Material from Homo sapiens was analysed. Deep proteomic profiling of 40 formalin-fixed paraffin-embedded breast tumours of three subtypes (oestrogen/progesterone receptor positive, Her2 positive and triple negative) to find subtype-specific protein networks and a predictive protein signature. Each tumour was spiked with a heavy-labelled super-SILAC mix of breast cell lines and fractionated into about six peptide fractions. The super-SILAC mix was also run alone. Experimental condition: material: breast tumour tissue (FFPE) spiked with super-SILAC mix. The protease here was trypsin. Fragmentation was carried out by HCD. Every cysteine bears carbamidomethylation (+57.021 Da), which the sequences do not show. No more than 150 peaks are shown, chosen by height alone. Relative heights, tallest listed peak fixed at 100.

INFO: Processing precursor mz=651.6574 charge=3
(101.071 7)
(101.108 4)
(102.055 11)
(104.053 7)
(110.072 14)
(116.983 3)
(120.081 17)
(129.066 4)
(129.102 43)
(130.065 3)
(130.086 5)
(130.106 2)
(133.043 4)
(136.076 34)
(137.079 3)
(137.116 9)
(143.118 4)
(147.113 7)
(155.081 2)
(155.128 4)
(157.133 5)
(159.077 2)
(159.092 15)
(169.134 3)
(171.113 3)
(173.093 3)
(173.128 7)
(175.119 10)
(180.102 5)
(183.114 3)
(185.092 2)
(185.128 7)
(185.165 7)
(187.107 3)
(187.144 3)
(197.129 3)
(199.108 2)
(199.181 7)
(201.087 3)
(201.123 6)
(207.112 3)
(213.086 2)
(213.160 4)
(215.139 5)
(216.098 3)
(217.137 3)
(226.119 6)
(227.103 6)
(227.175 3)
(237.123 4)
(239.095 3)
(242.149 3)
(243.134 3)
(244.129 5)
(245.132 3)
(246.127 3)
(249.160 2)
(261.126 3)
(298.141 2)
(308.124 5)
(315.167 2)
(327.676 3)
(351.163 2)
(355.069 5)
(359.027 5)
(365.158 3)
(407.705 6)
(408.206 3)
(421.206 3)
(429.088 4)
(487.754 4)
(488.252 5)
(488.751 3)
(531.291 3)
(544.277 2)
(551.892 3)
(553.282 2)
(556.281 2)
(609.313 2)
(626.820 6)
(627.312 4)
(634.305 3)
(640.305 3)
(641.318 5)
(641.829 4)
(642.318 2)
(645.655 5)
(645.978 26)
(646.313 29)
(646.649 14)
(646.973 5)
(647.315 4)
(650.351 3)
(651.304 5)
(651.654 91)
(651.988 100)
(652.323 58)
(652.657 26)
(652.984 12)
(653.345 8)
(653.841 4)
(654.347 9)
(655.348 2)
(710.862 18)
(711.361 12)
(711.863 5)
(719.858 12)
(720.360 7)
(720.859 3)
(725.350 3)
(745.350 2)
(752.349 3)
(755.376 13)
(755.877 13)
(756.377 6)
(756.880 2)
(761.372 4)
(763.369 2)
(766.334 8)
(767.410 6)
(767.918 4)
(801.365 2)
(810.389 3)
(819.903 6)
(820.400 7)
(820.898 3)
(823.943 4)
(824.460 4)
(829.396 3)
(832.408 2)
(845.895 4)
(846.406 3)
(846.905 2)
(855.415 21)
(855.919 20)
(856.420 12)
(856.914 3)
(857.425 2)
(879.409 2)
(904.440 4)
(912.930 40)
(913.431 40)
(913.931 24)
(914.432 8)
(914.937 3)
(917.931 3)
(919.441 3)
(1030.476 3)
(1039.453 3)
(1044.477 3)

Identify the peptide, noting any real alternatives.
KDAEAWFTSRTEELNR
Estimated confidence: very strong, 99%
Other possibilities: none in contention

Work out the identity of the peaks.
175.119: y1, 531.291: y4, 761.372: y6, 553.282: y9²⁺, 626.820: y10²⁺, 719.858: y11²⁺, 755.376: y12²⁺, 819.903: y13²⁺, 855.415: y14²⁺, 912.930: y15²⁺, 244.129: b2, 315.167: b3, 351.163: b6²⁺, 544.277: y9-H2O²⁺, 226.119: b2-H2O, 227.103: b2-NH3, 298.141: b3-NH3, 101.108: a1, 645.655: precursor-H2O³⁺, 645.978: precursor-NH3³⁺, 651.654: precursor³⁺, 102.055: imm E, 120.081: imm F, 159.092: imm W, 646.313: precursor-NH3³⁺ M+1, 646.649: precursor-NH3³⁺ M+2, 651.988: precursor³⁺ M+1, 652.323: precursor³⁺ M+2, 652.657: precursor³⁺ M+3, 720.360: y11²⁺ M+1, 720.859: y11²⁺ M+2, 755.877: y12²⁺ M+1, 756.377: y12²⁺ M+2, 756.880: y12²⁺ M+3, 820.400: y13²⁺ M+1, 820.898: y13²⁺ M+2, 855.919: y14²⁺ M+1, 856.420: y14²⁺ M+2, 913.431: y15²⁺ M+1, 913.931: y15²⁺ M+2, 914.432: y15²⁺ M+3

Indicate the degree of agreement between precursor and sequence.
The theoretical m/z is 651.6535, which gives an error of +5.9 ppm.

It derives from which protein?
Keratin, type I cytoskeletal 19 (KRT19, P08727), residues 265 to 280.

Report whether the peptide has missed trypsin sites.
Uncut after K1 and R10; total 2.

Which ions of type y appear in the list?
y1, y4, y6, y9, y10, y11, y12, y13, y14 and y15.